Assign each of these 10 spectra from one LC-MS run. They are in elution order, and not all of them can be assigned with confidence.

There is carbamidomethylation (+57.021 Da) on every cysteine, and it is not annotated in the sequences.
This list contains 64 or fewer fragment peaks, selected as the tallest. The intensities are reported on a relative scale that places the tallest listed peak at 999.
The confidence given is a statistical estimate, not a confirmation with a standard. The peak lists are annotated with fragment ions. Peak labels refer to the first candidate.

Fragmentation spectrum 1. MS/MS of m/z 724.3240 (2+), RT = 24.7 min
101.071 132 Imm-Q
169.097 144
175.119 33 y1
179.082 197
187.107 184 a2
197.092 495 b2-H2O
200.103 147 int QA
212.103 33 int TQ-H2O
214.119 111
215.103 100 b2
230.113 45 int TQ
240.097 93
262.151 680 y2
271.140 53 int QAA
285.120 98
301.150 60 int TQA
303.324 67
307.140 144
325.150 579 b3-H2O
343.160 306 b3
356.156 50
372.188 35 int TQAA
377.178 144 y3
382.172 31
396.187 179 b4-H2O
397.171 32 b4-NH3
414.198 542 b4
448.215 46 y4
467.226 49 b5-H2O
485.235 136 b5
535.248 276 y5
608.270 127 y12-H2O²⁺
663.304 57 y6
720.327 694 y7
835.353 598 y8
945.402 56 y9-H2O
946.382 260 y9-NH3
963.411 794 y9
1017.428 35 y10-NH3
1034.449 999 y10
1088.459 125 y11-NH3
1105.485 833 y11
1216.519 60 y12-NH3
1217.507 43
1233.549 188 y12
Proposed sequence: (ac)-ATQAAQDGQSADSR
Reliability: medium
Neutral mass: 1446.633 Da

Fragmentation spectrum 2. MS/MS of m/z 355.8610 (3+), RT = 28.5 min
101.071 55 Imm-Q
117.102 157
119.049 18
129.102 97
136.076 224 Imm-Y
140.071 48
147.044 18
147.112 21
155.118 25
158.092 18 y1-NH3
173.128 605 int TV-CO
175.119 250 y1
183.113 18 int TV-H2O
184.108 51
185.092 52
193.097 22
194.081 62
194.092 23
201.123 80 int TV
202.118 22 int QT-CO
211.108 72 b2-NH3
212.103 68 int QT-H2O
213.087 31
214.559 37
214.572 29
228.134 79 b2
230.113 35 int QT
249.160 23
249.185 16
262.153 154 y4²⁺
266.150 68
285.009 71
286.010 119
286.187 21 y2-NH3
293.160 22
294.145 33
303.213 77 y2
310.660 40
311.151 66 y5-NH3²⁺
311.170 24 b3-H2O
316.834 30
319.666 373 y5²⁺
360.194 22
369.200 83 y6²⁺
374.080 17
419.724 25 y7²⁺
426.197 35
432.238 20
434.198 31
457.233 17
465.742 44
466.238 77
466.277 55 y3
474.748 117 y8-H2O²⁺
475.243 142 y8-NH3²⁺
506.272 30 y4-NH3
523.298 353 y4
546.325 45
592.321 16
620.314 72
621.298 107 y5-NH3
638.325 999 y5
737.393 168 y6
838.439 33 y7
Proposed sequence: VQTVN(deam)GYKR
Reliability: high
Mods: deamidation on N5
Calculated monoisotopic mass: 1064.5615 Da
Neutral mass: 1064.561 Da

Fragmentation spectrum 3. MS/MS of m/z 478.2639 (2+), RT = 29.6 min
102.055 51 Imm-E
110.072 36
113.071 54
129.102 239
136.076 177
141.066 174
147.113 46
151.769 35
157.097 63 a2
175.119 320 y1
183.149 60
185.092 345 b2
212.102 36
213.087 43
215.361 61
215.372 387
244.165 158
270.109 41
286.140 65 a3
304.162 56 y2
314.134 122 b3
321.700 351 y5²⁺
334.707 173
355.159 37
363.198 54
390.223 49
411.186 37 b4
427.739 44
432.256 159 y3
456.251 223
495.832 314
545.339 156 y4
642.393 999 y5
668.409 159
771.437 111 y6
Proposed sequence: (+26)-TGEPIKER
Reliability: low
Neutral mass: 954.513 Da

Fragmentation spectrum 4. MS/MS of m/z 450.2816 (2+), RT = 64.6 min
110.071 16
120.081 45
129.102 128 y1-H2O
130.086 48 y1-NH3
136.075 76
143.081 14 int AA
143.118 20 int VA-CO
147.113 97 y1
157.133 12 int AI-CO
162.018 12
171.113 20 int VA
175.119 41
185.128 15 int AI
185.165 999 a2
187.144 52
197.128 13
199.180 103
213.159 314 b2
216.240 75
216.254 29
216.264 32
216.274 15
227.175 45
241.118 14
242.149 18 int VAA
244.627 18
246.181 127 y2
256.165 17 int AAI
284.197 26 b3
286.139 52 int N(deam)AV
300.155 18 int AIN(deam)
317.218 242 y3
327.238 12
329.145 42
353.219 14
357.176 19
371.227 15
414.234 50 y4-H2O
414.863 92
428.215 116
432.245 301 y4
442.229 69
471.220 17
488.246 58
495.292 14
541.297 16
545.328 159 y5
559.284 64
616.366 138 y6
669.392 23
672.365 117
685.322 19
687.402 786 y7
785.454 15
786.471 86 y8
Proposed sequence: LVAAIN(deam)AVK
Reliability: high
Mods: deamidation on N6
Calculated monoisotopic mass: 898.5488 Da
Neutral mass: 898.549 Da

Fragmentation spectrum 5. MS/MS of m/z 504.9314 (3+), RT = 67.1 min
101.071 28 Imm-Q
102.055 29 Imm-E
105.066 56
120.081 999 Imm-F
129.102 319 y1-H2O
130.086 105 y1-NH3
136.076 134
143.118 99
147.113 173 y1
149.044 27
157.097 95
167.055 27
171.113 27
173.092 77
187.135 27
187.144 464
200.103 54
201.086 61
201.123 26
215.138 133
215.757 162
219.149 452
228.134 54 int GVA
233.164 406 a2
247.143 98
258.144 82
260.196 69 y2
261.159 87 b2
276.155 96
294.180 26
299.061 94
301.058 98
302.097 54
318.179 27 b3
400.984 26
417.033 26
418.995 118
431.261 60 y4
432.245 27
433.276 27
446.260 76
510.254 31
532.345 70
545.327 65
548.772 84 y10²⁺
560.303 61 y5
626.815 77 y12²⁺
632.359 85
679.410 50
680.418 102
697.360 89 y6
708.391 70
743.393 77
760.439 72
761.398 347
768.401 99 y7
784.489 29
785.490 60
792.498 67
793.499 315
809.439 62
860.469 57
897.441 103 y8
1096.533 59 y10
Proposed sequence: FLGVAQQ(deam)AHEGNLK
Reliability: fairly high
Other possibilities: FLGVAQ(deam)QAHEGNLK (very low)
Mods: deamidation on Q7
Calculated monoisotopic mass: 1511.7732 Da
Neutral mass: 1511.772 Da

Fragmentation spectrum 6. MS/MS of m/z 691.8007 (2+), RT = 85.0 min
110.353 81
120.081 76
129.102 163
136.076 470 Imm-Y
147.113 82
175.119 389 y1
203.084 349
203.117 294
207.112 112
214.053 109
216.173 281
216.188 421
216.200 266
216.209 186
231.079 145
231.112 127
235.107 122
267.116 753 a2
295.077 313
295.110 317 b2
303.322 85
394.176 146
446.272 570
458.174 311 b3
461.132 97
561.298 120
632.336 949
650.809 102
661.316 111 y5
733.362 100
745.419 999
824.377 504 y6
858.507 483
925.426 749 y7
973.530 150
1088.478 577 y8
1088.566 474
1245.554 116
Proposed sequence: MYYTYEEVD(me)R
Reliability: low
Other possibilities: MYYTYE(me)EVDR (very low); MYYTYEE(me)VDR (very low)
Neutral mass: 1381.587 Da

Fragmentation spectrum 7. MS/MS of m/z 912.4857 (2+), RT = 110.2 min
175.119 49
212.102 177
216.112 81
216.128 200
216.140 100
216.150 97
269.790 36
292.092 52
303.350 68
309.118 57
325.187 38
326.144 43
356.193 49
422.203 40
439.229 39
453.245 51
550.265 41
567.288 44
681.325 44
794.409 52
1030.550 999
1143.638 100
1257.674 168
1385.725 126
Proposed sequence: unassigned
Neutral mass: 1822.957 Da

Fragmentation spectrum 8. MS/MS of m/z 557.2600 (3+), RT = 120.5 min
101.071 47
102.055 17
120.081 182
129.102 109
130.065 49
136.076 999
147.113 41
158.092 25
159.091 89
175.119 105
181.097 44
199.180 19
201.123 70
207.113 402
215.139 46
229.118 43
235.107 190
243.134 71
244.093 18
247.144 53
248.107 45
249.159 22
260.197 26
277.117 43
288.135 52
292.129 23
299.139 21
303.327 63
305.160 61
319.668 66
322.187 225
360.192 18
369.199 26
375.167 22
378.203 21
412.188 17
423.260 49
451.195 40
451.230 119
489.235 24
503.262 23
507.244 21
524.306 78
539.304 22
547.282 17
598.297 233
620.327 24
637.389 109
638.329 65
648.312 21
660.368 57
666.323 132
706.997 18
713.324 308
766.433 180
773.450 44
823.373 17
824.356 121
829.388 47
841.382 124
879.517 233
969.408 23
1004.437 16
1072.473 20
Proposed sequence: no peptide assigned
Neutral mass: 1668.758 Da

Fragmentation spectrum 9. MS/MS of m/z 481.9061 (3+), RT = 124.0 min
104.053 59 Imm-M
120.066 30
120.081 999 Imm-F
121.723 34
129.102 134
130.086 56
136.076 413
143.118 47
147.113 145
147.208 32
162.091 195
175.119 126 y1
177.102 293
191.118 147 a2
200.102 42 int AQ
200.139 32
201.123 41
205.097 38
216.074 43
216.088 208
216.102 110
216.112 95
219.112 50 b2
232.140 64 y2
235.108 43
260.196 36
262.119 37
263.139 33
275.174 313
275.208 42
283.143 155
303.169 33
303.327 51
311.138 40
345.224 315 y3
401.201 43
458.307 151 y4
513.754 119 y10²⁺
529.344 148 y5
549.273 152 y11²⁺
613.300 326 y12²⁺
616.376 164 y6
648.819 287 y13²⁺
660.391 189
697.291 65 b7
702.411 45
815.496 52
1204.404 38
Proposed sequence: FAQAGAEMSALLGR + a sodium ion in place of a proton (+21.982 Da) (site open)
Reliability: fairly high
Neutral mass: 1442.696 Da

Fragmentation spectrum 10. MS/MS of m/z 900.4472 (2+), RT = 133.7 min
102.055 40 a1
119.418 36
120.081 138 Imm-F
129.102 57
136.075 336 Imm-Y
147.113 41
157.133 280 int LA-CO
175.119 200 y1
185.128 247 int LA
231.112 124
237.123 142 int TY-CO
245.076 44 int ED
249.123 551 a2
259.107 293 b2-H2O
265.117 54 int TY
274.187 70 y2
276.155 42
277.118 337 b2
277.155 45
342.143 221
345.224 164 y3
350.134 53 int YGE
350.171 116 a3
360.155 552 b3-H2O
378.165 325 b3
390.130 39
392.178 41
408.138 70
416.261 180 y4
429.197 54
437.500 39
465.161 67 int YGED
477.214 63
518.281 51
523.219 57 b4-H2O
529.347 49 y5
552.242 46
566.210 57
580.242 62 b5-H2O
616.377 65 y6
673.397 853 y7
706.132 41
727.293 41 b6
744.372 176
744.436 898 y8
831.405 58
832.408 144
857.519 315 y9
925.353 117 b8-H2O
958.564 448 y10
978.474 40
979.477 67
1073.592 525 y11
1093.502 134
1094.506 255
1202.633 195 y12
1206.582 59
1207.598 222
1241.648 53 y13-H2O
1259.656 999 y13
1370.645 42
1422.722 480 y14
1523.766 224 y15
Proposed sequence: (ac)-SFTYGEDTLAGSIAAVR
Reliability: fairly high
Mods: acetylation on the N-terminus
Calculated monoisotopic mass: 1798.8737 Da
Neutral mass: 1798.880 Da

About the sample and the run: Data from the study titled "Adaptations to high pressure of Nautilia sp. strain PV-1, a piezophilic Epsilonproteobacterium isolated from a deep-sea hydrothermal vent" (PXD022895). Taxonomy: Nautilia sp. PV-1. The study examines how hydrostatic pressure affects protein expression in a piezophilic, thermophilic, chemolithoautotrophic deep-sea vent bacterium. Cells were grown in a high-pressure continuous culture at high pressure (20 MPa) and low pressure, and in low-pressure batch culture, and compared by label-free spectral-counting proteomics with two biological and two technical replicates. Recorded for this sample: strain: PV-1; material: cells; genome: NZ_CP026530. Protease: trypsin. Instrument for these spectra: Q Exactive HF.